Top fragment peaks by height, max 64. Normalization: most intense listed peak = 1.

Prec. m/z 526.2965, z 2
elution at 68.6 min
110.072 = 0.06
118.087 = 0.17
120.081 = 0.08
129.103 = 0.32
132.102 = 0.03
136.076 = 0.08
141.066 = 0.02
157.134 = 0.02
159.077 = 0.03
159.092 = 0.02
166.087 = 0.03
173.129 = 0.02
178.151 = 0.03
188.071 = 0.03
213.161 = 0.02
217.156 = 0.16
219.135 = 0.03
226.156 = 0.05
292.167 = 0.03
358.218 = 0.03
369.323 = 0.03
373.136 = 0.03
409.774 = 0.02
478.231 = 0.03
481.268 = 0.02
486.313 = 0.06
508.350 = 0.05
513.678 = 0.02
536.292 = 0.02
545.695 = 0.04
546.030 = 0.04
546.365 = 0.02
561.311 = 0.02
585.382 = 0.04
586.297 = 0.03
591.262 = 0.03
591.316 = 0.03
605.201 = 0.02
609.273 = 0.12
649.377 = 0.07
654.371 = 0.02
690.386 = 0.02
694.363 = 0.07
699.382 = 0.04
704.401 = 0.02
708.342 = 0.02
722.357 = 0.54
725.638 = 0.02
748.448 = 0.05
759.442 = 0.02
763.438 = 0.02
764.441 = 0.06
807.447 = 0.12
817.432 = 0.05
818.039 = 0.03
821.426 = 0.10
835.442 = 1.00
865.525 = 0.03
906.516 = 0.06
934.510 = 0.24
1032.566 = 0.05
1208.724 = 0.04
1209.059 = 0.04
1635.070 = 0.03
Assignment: GEYKMILVV
Certainty: very high
Mods: none; Formula: C49H82N10O13S; Precursor mass error: +0.1 ppm; Matched intensity: 62%; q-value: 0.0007; Protein match: Peptidyl-tRNA hydrolase 2, mitochondrial (PTRH2, Q9Y3E5); Species: Homo sapiens
What each peak is: y1 (118.087) | imm. Y (136.076) | a2 (159.077) | internal LV (213.161) | y2 (217.156) | internal YK (292.167) | internal MIL (358.218) | b4 (478.231) | internal KMIL (486.313) | internal YKMI (536.292) | b5-H2O (591.262) | b5 (609.273) | a6 (694.363) | b6 (722.357) | a7 (807.447) | b7-H2O (817.432) | b7 (835.442) | y7 (865.525) | a8 (906.516) | b8 (934.510)

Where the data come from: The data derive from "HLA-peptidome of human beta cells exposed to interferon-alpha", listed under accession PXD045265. The sample was prepared from Homo sapiens. Experimental condition: strain: ECN90 beta-cell line; material: pancreatic beta cells; treatment: interferon-alpha; fraction: even HPLC fractions pool. Enzyme field: none; sample not digested. Instrument of acquisition: Q Exactive HF.